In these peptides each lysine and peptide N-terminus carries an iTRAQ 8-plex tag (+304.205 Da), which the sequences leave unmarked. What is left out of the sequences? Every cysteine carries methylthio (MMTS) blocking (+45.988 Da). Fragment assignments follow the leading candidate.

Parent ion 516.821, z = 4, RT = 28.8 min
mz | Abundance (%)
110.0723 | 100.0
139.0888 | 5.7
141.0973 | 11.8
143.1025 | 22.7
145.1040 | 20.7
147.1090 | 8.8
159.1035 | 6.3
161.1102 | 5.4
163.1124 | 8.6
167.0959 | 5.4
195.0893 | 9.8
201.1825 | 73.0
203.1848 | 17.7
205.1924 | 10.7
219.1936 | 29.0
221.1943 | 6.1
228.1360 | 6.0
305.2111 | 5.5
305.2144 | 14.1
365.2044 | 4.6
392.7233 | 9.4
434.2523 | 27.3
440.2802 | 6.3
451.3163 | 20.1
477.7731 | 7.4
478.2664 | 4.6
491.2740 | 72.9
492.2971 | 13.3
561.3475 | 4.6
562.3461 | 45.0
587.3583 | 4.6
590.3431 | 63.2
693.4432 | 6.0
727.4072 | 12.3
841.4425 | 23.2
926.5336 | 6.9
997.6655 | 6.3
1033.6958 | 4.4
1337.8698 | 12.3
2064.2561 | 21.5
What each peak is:
mz,ion
451.3163,y1
997.6655,y3
1337.8698,y7
434.2523,b1
491.2740,b2
590.3431,b3
727.4072,b4
392.7233,b5^2
841.4425,b6
477.7731,b7^2
562.3461,a3
2064.2561,precursor
228.1360,int IN
110.0723,immonium H
305.2111,cleaved tag
Best candidate: EGVHGGLINKK
Posterior probability: 99%
Other possibilities: none close
PTMs: only the fixed ones
Formula: C71[13C]21H158N25[15N]3O24
Calculated mass: 2063.2619 Da
Bond coverage: 9 of 10
Organism: Homo sapiens
Precursor neutral mass: 2063.255 Da

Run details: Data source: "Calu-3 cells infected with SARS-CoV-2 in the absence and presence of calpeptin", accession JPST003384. This sample is of Homo sapiens origin. Sample conditions: strain: Calu-3; material: cells. Proteolytic enzyme: trypsin. The spectra were recorded on TripleTOF 5600.